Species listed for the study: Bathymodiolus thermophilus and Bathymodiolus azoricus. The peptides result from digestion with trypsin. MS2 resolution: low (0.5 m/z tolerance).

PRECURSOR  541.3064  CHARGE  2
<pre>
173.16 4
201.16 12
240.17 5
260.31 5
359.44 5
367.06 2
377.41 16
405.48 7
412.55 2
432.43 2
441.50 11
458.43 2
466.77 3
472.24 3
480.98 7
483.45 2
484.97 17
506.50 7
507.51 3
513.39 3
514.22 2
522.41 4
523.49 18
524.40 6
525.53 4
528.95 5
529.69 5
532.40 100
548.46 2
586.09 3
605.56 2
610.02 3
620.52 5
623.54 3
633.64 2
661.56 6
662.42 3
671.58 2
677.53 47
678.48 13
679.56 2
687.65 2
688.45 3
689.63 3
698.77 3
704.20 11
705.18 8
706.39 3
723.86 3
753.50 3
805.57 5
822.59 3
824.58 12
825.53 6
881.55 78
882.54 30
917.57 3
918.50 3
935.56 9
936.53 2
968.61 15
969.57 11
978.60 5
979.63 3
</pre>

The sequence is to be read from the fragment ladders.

Precursor m/z 541.3064 at 2+ works out to 1080.598 Da neutral mass.

The y ions, taken from the C-terminus, build up from water plus a proton (19.018):
y2 260.31: +241.29 = a gap consistent with K/Q + L/I
y3 359.44: +99.13 = V
y4 506.50: +147.06 = F
y5 620.52: +114.02 = N
y6 677.53: +57.01 = G
y7 824.58: +147.05 = F
y8 881.55: +56.97 = G
y9 968.61: +87.06 = S
MH+ - last y ion: 113.00 = L/I

Reading the b ions from the N-terminus, with a proton (1.007) as the start:
b2 201.16: +200.15 = a gap consistent with A + E, or C + P, or L/I + S, or T + V
b ion 822.59: +621.43 = unidentified residues
b ion 935.56: +112.97 = L/I
Remaining mass between the last b ion and MH+ - H2O: 128.03 = K/Q

The match is the peptide LSGFGNFVIK. Its calculated mass is 1080.597 Da. Telling L from I or K from Q takes more than these masses.

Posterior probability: 99%
Peak annotations: 260.31 (y2) | 359.44 (y3) | 506.50 (y4) | 620.52 (y5) | 677.53 (y6) | 824.58 (y7) | 881.55 (y8) | 441.50 (y8++) | 968.61 (y9) | 484.97 (y9++) | 201.16 (b2) | 822.59 (b8) | 935.56 (b9) | 240.17 (b3-H2O) | 805.57 (b8-NH3) | 917.57 (b9-H2O) | 173.16 (a2) | 377.41 (a4) | 532.40 (precursor-H2O++) | 678.48 (y6 M+1) | 825.53 (y7 M+1) | 882.54 (y8 M+1) | 936.53 (b9 M+1) | 969.57 (y9 M+1)